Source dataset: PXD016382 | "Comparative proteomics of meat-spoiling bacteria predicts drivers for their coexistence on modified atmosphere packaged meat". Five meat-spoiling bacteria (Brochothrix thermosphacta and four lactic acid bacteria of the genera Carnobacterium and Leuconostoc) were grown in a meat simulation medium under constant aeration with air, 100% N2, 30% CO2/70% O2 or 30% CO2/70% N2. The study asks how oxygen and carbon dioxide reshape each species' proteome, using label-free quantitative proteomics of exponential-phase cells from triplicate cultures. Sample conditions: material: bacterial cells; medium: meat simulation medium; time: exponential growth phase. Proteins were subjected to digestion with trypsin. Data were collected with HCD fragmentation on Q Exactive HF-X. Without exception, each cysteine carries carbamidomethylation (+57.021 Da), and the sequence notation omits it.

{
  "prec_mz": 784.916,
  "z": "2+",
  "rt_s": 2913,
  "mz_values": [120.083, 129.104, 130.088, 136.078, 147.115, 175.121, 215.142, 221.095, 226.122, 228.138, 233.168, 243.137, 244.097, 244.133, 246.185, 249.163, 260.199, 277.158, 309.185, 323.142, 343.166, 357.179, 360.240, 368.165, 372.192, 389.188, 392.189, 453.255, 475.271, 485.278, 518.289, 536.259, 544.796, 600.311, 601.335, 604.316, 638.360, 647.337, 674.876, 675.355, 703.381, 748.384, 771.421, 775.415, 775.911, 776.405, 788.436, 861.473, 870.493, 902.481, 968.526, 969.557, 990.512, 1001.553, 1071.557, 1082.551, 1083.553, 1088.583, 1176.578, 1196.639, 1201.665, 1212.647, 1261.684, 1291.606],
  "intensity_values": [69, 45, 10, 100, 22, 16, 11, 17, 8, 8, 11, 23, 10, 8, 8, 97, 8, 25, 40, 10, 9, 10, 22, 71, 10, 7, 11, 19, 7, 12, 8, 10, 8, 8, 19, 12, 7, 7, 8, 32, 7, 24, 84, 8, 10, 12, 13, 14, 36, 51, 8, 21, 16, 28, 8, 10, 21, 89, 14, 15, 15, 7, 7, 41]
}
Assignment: YGFISVNLAEDGKR (99%)
Chemical formula: C70H109N19O22; Intensity explained: 44%; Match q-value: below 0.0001
Peak labels:
y1: 175.121
y3: 360.240
y4: 475.271
y5: 604.316
y6: 675.355
y7: 788.436
y8: 902.481
y9: 1001.553
y10: 1088.583
y10^2+: 544.796
y11: 1201.665
y11^2+: 601.335
y12^2+: 674.876
y13^2+: 703.381
b2: 221.095
b3: 368.165
y10-NH3: 1071.557
prec-H2O^2+: 775.911
prec-NH3^2+: 776.405
int(NL): 228.138
Imm-F: 120.083
Imm-Y: 136.078
Probably mixed in: YLDGEEITEEELK, 2+, precursor 784.38. Ions: y1 147.115, y2 260.199, b2 277.158, b3 392.189, y4 518.289, y5 647.337, y6 748.384, y7 861.473, y8 990.512, y10 1176.578, y11 1291.606